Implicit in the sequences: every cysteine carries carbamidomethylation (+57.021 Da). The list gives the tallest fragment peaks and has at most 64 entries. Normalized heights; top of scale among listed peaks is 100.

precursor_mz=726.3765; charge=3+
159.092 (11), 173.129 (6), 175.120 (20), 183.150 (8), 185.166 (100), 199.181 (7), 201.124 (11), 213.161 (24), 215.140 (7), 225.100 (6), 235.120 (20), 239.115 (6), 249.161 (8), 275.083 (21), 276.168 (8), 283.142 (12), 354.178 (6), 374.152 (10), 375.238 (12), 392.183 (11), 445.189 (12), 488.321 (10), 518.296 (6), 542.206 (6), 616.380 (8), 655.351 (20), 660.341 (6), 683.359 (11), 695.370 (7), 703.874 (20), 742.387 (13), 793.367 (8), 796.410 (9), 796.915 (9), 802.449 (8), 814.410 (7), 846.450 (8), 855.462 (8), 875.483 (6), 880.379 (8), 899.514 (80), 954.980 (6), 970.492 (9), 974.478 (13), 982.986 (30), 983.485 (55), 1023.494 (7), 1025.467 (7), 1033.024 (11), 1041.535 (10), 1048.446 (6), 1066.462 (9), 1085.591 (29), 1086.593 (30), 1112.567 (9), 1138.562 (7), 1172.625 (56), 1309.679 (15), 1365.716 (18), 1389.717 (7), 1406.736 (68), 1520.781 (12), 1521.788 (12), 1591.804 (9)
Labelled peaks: 159.092 -> Imm-W, 173.129 -> internal-IS-28, 175.120 -> y1, 185.166 -> a2, 201.124 -> internal-IS, 213.161 -> b2, 225.100 -> internal-HS, 235.120 -> internal-PH, 275.083 -> internal-GGC, 283.142 -> internal-ANP, 374.152 -> internal-VGGC, 375.238 -> y3, 445.189 -> internal-CVAN, 488.321 -> y4, 616.380 -> y5, 655.351 -> y10(2+), 703.874 -> y11(2+), 796.410 -> y13(2+), 796.915 -> y13(2+) M+1, 899.514 -> y7, 974.478 -> y17-17(2+), 982.986 -> y17(2+), 983.485 -> y17(2+) M+1, 1085.591 -> y8, 1086.593 -> y8 M+1, 1172.625 -> y9, 1309.679 -> y10, 1389.717 -> y11-17, 1406.736 -> y11, 1520.781 -> y12, 1521.788 -> y12 M+1, 1591.804 -> y13
Rank 1: IVGGCVANPHSWPWQISLR (high, 99%)
PTMs: only the fixed ones
Monoisotopic mass: 2176.1000 Da
Explained intensity: 74%
Cleavages seen: 12 of 18
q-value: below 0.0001
Species: Zalophus californianus
Residues whose order the peaks leave open: I1-V2, G3-V6, P13-W14, S17-L18

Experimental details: The sample was sourced from Zalophus californianus. Experimental condition: material: cerebrospinal fluid; setting: stranded animals in rehabilitation, collected post-mortem. enzyme=trypsin. Acquisition instrument: Orbitrap Fusion Lumos.